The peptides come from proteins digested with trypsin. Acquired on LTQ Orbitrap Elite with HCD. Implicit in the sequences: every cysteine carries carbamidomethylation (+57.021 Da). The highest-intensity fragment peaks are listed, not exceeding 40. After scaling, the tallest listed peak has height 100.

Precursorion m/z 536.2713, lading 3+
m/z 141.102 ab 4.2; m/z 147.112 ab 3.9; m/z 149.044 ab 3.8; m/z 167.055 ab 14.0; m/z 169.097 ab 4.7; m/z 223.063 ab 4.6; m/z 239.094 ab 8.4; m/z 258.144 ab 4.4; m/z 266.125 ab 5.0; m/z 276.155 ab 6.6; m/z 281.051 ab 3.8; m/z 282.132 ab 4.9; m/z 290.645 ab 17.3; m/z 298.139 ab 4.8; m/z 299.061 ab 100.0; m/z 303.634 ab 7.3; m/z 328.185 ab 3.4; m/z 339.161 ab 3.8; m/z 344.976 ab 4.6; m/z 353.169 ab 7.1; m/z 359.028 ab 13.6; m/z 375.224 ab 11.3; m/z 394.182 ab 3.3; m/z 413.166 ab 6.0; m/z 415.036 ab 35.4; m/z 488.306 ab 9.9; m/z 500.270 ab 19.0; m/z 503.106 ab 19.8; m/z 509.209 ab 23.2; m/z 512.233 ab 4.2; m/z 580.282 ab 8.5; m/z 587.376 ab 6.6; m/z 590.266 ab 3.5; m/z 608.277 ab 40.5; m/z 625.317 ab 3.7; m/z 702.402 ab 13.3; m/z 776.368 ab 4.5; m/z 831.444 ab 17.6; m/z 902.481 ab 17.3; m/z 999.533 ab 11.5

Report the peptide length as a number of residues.
Peptide length = 15 residues.

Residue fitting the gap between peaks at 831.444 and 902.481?
The distance between the peaks is 71.037, which fits the residue mass of alanine (A), 71.037.

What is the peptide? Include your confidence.
  AGHQDVPADDVIIEK	0.98

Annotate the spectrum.
y1 147.11 | y2-H2O 258.14 | b3 266.13 | y2 276.16 | DVI internal 328.19 | b7^2+ 353.17 | b4 394.18 | y9^2+ 500.27 | b5 509.21 | a6 580.28 | b6-H2O 590.27 | b6 608.28 | b8 776.37 | y7 831.44 | y8 902.48 | y9 999.53

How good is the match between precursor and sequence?
m/z calculated: 536.2739. Resulting error: -4.8 ppm.